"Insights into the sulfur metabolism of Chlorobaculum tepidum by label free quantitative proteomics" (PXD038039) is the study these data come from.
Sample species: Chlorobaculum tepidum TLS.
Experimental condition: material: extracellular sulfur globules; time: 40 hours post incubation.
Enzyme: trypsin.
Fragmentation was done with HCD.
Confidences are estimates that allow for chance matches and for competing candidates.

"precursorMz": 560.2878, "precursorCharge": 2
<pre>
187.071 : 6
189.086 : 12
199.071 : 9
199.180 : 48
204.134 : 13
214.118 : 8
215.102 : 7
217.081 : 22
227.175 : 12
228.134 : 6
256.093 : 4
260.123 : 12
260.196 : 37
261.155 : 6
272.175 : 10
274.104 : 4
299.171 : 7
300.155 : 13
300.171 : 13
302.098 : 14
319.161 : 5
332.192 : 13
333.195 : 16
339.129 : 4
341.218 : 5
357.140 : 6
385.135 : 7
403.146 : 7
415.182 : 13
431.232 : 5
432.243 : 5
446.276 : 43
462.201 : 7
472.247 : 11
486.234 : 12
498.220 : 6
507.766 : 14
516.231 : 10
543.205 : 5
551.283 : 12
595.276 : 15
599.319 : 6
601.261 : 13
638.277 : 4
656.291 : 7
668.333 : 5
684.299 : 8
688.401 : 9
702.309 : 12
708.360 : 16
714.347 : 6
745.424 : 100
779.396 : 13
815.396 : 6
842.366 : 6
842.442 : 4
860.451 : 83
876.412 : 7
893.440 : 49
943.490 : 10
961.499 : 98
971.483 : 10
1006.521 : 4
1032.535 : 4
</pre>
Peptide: SATDGELWLK, confident, 99%
Explained intensity: 62%
Backbone bonds with an ion: 7 of 9
Stretches of unproven order: E6-L7, L9-K10
Annotation: 187.071 int(GE), 189.086 int(TD-28), 199.071 int(TD-18), 217.081 int(TD), 256.093 int(TDG-18), 260.123 b3, 260.196 y2, 272.175 int(LW-28), 274.104 int(TDG), 300.155 int(GEL), 300.171 int(LW), 302.098 int(DGE), 357.140 b4-18, 403.146 int(TDGE), 415.182 int(DGEL), 446.276 y3, 472.247 y8-18^2+, 486.234 int(GELW), 507.766 y9-18^2+, 543.205 b6-18, 551.283 precursor-18^2+, 656.291 b7-18, 688.401 y5, 745.424 y6, 842.366 b8-18, 842.442 y7-18, 860.451 y7, 943.490 y8-18, 961.499 y8, 1032.535 y9